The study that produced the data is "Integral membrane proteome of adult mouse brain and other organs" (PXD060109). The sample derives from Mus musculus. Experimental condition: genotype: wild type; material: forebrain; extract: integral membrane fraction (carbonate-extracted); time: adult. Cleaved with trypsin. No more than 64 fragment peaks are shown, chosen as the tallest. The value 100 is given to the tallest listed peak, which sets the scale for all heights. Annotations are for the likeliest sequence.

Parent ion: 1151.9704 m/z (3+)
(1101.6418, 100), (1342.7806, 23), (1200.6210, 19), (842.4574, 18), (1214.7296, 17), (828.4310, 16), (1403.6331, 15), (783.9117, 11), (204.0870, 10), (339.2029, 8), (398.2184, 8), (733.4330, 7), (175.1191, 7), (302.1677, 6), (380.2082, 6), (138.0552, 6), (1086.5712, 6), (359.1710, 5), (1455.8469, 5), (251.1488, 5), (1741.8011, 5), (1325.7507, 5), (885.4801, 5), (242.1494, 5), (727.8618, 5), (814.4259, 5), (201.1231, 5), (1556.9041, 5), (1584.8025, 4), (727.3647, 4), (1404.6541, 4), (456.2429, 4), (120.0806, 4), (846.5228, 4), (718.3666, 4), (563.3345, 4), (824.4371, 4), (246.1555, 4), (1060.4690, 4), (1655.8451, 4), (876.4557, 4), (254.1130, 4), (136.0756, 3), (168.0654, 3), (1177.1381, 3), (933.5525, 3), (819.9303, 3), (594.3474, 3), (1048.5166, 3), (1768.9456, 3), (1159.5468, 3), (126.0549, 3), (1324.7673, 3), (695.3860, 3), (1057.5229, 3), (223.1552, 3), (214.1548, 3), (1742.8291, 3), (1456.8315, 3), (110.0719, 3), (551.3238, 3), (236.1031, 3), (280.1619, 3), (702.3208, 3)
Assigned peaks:
175.1191 y1
246.1555 y2
563.3345 y5
733.4330 y7
846.5228 y8
933.5525 y9
1101.6418 y11
551.3238 y11 2+
1214.7296 y12
1342.7806 y13
1455.8469 y14
1556.9041 y15
251.1488 b2
398.2184 b3
594.3474 b5
695.3860 b6
842.4574 b7
1086.5712 b9
1200.6210 b10
1584.8025 b14
1655.8451 b15
828.4310 b15 2+
1768.9456 b16
1177.1381 b21 2+
1324.7673 y13-H2O
1325.7507 y13-NH3
380.2082 b3-H2O
824.4371 b7-H2O
727.3647 b13-H2O 2+
727.8618 b13-NH3 2+
783.9117 b14-H2O 2+
819.9303 b15-NH3 2+
876.4557 b16-NH3 2+
223.1552 a2
201.1231 int. VT
214.1548 int. IQ-CO
242.1494 int. IQ
339.2029 int. QIP
359.1710 int. PFN
456.2429 int. PSSLA
110.0719 H immonium
120.0806 F immonium
Suggested sequence: HIFPVTFPFNPSSLALETIQIPASLGLGFIAR 0.99
Formula: C165H253N39O42 | Calculated mass: 3452.8860 Da | Precursor error: +1.0 ppm | Cleavages seen: 21 of 31 | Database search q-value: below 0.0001 | From protein: Unconventional myosin-Va (Myo5a, Q99104) | Residues: 1821-1852 | Measured neutral mass: 3452.889 Da | Order taken from the database: H1-I2, P4-V5, P8-F9, P11-L14, P22-A23, G26-L27, G28-I30